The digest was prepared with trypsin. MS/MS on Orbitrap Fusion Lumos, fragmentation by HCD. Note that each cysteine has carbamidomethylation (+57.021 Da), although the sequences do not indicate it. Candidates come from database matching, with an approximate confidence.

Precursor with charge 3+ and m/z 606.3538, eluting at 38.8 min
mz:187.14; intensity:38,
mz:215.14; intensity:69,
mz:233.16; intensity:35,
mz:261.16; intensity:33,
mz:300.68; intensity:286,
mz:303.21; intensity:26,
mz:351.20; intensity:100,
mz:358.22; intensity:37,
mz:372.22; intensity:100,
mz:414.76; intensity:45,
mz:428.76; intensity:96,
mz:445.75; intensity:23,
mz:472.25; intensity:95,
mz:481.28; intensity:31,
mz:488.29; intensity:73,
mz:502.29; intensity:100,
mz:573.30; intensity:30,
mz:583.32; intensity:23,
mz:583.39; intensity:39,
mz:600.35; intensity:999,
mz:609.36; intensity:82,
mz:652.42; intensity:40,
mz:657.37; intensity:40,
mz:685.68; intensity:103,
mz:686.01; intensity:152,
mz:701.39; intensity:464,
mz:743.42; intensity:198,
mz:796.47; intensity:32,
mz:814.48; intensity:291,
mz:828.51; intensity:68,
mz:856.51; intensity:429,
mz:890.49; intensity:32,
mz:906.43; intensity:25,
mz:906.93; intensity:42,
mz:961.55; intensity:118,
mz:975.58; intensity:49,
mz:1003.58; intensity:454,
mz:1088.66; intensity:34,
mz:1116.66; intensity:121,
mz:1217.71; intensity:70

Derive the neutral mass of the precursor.
The m/z less the proton mass (1.00728), all multiplied by 3, is 1816.040 Da.

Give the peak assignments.
303.21: y2+ +RK, 600.35: y5+ +PAE, 300.68: y5++, 701.39: y6+ +T, 351.20: y6++, 814.48: y7+ +L, 961.55: y8+ +F, 481.28: y8++, 583.39: b5+, 743.42: b6+ +C, 372.22: b6++, 856.51: b7+ +L, 428.76: b7++, 1003.58: b8+ +F, 502.29: b8++, 1116.66: b9+ +L, 1217.71: b10+ +T, 609.36: b10++, 583.32: y5-NH3+, 796.47: y7-H2O+, 828.51: a7+, 975.58: a8+, 1088.66: a9+, 187.14: int. TL-CO, 215.14: int. TL, 233.16: int. LF-CO, 261.16: int. LF

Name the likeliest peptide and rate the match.
  IVRTLCLFLTPAERK, probability 0.99

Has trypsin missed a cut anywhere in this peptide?
Yes; the enzyme missed 2, after R3 and R14.

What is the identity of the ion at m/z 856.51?
Identity of m/z 856.51: b7+ - the first 7 residues (IVRTLCL), charge 1+.